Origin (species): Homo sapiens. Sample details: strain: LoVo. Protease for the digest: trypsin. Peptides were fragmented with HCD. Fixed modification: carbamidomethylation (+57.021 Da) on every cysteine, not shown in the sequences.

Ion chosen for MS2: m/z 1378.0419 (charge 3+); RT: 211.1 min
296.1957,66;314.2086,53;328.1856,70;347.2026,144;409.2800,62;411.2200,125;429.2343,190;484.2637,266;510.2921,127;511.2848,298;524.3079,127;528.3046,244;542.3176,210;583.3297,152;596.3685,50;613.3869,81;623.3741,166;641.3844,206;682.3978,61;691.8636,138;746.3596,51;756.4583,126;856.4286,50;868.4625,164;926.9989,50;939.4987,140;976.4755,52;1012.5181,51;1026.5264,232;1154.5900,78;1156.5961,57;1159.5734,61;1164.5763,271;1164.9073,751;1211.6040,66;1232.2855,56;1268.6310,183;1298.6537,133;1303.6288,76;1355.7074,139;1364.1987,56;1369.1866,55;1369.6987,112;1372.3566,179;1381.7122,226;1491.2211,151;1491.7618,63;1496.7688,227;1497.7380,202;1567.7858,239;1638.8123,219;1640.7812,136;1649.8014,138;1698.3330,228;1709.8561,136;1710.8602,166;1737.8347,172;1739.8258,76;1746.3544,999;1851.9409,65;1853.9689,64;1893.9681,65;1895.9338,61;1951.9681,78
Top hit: LLVDSLPPSTKPFQEAQSELNQAAADLNQSAGEVVHATR - near certain, 99%
Mods: none | Calculated mass: 4131.0873 Da | Mass error: +4.0 ppm | Matched intensity: 55% | Backbone bonds with an ion: 17 of 38 | Protein: Talin-2 (TLN2, Q9Y4G6) | Observed mass: 4131.104 Da
Labelled peaks: 328.1856 = LVD internal; 347.2026 = y_3; 484.2637 = y_4; 510.2921 = b_5-H2O; 511.2848 = PPSTK internal; 528.3046 = b_5; 583.3297 = y_5; 613.3869 = a_6; 623.3741 = b_6-H2O; 641.3844 = b_6; 682.3978 = y_6; 868.4625 = y_8; 939.4987 = y_9; 976.4755 = y_19++; 1026.5264 = y_10; 1154.5900 = y_11; 1268.6310 = y_12; 1372.3566 = p-NH3+++; 1381.7122 = y_13; 1491.2211 = y_28++; 1567.7858 = y_15; 1638.8123 = y_16; 1640.7812 = y_31-NH3++; 1709.8561 = y_17; 1710.8602 = y_17 M+1; 1737.8347 = y_33-NH3++; 1746.3544 = y_33++; 1951.9681 = y_19